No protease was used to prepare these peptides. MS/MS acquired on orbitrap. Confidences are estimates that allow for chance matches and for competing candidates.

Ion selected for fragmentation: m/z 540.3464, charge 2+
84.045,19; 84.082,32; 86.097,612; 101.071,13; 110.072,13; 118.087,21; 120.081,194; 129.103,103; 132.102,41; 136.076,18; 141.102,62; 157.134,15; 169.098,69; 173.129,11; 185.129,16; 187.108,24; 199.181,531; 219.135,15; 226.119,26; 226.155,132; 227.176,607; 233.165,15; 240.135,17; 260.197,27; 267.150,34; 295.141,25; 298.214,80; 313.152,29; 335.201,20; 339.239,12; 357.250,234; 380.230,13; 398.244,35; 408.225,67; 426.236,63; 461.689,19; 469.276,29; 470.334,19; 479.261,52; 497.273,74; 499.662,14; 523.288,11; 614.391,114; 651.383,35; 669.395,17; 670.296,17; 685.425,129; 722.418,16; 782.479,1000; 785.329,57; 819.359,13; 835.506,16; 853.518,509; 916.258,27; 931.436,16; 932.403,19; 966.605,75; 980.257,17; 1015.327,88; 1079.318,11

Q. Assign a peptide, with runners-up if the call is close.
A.
* ILAPAGSLPKI (99%)

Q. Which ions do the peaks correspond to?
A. 84.082 imm(K-NH3), 86.097 imm(L/I), 132.102 y1+, 141.102 internal AP-CO, 157.134 internal LA-CO, 169.098 internal AP, 185.129 internal LA, 199.181 a2+, 226.119 internal PAG, 226.155 internal PK, 227.176 b2+, 240.135 internal APA, 260.197 y2+, 298.214 b3+, 313.152 internal PAGS, 339.239 y3-H2O+, 357.250 y3+, 426.236 internal PAGSL, 470.334 y4+, 523.288 internal PAGSLP, 614.391 y6+, 685.425 y7+, 782.479 y8+, 835.506 y9-H2O+, 853.518 y9+, 966.605 y10+

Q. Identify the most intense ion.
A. Peak m/z 782.479 -> y8+: the last 8 residues (PAGSLPKI), charge 1+.